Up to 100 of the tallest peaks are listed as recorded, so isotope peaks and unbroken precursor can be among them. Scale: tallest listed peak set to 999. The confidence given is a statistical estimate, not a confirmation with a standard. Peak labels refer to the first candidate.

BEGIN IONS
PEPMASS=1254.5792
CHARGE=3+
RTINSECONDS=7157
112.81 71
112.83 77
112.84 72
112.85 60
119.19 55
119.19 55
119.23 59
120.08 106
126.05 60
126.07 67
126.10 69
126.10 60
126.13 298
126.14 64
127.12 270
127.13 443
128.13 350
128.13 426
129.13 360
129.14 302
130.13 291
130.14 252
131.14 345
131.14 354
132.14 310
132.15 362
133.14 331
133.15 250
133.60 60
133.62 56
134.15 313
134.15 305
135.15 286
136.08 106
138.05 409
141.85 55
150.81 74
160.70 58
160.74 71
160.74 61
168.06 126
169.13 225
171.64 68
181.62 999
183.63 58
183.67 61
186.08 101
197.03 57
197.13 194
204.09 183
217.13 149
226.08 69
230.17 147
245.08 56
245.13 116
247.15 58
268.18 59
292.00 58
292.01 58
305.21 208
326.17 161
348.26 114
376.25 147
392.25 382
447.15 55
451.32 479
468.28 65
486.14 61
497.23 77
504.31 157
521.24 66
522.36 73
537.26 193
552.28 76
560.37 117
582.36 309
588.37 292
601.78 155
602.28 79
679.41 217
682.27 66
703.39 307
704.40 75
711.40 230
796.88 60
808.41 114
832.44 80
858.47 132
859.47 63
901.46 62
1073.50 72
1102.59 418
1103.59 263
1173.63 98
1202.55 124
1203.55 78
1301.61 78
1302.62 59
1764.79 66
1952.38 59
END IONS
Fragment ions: 451.32 y1+, 127.13 reporter ion, 128.13 reporter ion, 1102.59 y6+, 392.25 b1+, 132.15 reporter ion, 129.13 reporter ion, 131.14 reporter ion, 128.13 reporter ion, 131.14 reporter ion, 133.14 reporter ion, 134.15 reporter ion, 132.14 reporter ion, 582.36 y2+, 703.39 b4+, 134.15 reporter ion, 129.14 reporter ion, 126.13 reporter ion, 588.37 b3+, 130.13 reporter ion, 135.15 reporter ion, 127.12 reporter ion, 1103.59 y6+ 13C, 130.14 reporter ion, 133.15 reporter ion, 711.40 y3+, 305.21 intact tag, 326.17 int(PVE), 858.47 y4+, 1202.55 b9-H3PO4+, 560.37 a3+, 136.08 immonium Y, 120.08 immonium F, 1173.63 y7+, 832.44 b5+, 1301.61 b10-H3PO4+, 1203.55 b9-H3PO4+ 13C, 497.23 int(PVENG), 704.40 b4+ 13C, 1073.50 b8-H3PO4+, 521.24 int(PFFE), 1764.79 b14-H3PO4+, 859.47 y4+ 13C, 901.46 b6-H3PO4+, 1302.62 b10-H3PO4+ 13C
Sequence: [+304.2071]-SPVDES[+79.9663]GDEVQYGDVPVENGMAPFFEMK[+304.2071] (0.99)
Mods: a TMTpro tag on the N-terminus, phosphorylation on S6 and a TMTpro tag on K28; Calculated monoisotopic mass: 3760.7175 Da; Bonds covered: 10 of 27; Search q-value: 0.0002; From protein: Palladin (PALLD, Q8WX93); Taxon: Homo sapiens; Order not fixed by the main ion series: P2-V3, S6-M21, P23-F24

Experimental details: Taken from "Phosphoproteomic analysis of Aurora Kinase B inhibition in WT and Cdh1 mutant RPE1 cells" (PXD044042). The analysed material came from Homo sapiens. The protease here was trypsin. Which instrument and fragmentation? Orbitrap Eclipse and HCD.